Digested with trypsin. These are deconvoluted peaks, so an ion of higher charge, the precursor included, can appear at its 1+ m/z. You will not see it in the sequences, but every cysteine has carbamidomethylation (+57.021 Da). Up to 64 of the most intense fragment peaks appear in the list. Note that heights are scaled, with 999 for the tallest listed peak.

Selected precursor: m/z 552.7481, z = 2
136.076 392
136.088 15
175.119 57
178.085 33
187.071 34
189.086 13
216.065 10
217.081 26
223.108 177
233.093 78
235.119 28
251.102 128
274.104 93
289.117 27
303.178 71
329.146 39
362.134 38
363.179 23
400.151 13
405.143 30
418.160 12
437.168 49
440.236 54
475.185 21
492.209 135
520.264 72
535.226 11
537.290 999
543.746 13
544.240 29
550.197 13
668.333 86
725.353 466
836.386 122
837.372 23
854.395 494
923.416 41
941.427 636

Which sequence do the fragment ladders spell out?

The precursor is at m/z 552.7481, its charge is 2+, and its neutral mass is 1103.482 Da.

Take water plus a proton (19.018) as the start and read the y series from the C-terminus:
y1 175.119: +156.101 = R
y2 303.178: +128.059 = Q
y3 440.236: +137.058 = H
y4 537.290: +97.054 = P
y5 668.333: +131.043 = M
y6 725.353: +57.020 = G
y7 854.395: +129.042 = E
y8 941.427: +87.032 = S
MH+ exceeds the last y ion by 163.06, corresponding to Y

In the b series, reading runs from the N-terminus and begins at a proton (1.007):
b2 251.102: +250.095 = perhaps S + Y (order unknown)
b? 437.168: +186.066 = perhaps W, or A + D, or E + G (order unknown)

The spectrum matches YSEGMPHQR, whose calculated mass is 1103.482 Da.

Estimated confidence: 99%
Fragment ions:
  175.12 y1
  303.18 y2
  440.24 y3
  537.29 y4
  668.33 y5
  725.35 y6
  363.18 y6^2
  854.40 y7
  941.43 y8
  251.10 b2
  437.17 b4
  520.26 y4-17
  836.39 y7-18
  837.37 y7-17
  923.42 y8-18
  233.09 b2-18
  362.13 b3-18
  550.20 b5-18
  223.11 a2
  543.75 precursor-18^2
  544.24 precursor-17^2
  187.07 int EG
  189.09 int SE-28
  217.08 int SE
  235.12 int PH
  274.10 int SEG
  405.14 int SEGM
  136.08 immonium Y